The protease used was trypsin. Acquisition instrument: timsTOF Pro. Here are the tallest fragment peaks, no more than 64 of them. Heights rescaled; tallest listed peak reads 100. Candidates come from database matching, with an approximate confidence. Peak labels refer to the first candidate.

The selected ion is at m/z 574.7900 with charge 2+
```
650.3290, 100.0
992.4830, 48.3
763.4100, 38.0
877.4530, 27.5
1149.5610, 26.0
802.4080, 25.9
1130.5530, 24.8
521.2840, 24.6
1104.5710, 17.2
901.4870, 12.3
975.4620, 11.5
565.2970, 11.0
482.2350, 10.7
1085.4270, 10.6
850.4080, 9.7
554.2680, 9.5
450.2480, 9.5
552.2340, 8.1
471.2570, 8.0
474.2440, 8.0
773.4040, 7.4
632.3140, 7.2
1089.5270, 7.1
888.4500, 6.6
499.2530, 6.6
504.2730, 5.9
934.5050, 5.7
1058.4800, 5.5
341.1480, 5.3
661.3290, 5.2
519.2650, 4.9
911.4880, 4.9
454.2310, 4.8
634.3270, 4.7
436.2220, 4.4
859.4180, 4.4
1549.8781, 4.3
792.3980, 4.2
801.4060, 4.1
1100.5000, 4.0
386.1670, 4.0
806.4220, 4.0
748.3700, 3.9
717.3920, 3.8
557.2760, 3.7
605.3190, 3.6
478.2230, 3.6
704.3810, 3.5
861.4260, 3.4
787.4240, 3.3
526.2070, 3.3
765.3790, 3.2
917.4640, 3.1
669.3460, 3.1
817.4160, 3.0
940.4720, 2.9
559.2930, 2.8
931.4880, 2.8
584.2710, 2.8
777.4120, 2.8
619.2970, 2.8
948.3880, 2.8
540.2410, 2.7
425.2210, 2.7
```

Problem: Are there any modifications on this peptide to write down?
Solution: Yes, modified as follows: deamidation on Q6.

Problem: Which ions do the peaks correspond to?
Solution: b4 386.1670, y3 450.2480, a5 471.2570, b5 499.2530, y4 521.2840, y5 650.3290, y6 763.4100, y7 877.4530, y8-NH3 975.4620, y8 992.4830

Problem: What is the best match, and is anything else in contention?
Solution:
#1 GVDNIQ[+0.9840]AQFR (secure, 99%)

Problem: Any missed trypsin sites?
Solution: Count: 0.

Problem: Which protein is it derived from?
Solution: Vacuolar protein sorting-associated protein 13B (AM587_10004746, W2HGC3), residues 46 to 55.

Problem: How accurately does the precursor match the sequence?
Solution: From the calculated m/z, 574.7884, an error of +2.8 ppm follows.